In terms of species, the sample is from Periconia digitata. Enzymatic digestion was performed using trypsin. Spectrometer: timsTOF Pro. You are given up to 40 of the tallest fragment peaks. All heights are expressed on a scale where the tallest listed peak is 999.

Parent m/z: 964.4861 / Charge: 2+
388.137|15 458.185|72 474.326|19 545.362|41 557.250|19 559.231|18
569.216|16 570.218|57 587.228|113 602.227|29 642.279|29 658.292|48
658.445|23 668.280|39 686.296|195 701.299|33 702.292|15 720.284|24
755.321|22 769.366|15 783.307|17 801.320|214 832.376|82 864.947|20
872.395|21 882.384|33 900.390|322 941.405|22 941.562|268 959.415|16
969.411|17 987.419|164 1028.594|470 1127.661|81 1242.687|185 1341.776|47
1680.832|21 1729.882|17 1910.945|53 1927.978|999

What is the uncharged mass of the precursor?
1926.958 Da, found by subtracting 1.00728 from the m/z and multiplying the difference by 2.

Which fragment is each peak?
b4	458.185
y4	474.326
y5	545.362
a5	559.231
b5-H2O	569.216
b5	587.228
y6	658.445
b6-H2O	668.280
b6	686.296
b7-H2O	783.307
b7	801.320
y16²⁺	864.947
a8	872.395
b8-H2O	882.384
b8	900.390
y9	941.562
b9-H2O	969.411
b9	987.419
y10	1028.594
y11	1127.661
y12	1242.687
b16	1680.832
p	1927.978

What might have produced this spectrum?
1. AQEEEVDVSPDALALLTK (confident)

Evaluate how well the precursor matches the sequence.
From the calculated m/z, 964.4966, an error of -10.9 ppm follows.

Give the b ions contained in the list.
b4, b5, b6, b7, b8, b9 and b16.

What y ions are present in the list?
y4, y5, y6, y9, y10, y11, y12 and y16.

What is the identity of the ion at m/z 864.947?
m/z 864.947 = y16²⁺; the last 16 residues (EEEVDVSPDALALLTK), charge 2+.